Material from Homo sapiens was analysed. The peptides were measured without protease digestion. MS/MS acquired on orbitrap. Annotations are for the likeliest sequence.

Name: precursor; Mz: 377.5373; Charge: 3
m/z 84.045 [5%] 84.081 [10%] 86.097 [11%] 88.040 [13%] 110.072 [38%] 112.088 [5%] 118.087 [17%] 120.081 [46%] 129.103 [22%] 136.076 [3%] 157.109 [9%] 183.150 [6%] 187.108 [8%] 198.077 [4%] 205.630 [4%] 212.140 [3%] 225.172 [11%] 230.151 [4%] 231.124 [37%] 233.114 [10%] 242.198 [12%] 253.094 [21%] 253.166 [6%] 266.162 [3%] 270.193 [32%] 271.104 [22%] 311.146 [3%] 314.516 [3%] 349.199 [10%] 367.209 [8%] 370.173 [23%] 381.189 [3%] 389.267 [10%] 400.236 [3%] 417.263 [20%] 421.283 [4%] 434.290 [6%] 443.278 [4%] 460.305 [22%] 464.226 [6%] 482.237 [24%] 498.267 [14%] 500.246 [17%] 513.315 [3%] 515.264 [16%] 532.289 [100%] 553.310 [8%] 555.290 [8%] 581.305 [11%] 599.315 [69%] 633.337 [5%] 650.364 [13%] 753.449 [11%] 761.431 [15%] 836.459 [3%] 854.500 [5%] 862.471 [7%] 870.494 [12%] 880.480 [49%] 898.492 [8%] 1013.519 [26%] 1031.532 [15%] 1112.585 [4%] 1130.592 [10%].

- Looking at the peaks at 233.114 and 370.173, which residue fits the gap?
  That is a gap of 137.059, so it matches histidine (H) (residue mass 137.059).

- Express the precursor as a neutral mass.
  The calculation (m/z − 1.00728) × 3 returns 1129.590 Da.

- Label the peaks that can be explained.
    532.289 b4
  599.315 y5
  880.480 b7-18
  120.081 imm(F)
  110.072 imm(H)
  270.193 b2
  1013.519 b8
  482.237 int. DTKH
  370.173 y3
  253.094 int. HD
  417.263 b3
  118.087 y1
  515.264 b4-17
  761.431 b6
  498.267 y4
  88.040 imm(D)
  870.494 a7
  242.198 a2
  86.097 imm(L/I)
  581.305 y5-18
  1130.592 precursor
  84.081 imm(K-17)
  389.267 a3
  349.199 int. TKH-18
  233.114 y2
  367.209 int. TKH
  898.492 b7
  253.166 b2-17
  112.088 imm(R-17)
  633.337 b5
  230.151 int. TK
  266.162 int. KH
  381.189 int. KHD
  400.236 b3-17
  212.140 int. TK-18

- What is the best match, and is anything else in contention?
  RLFDTKHDV
Confidence in the match: 0.99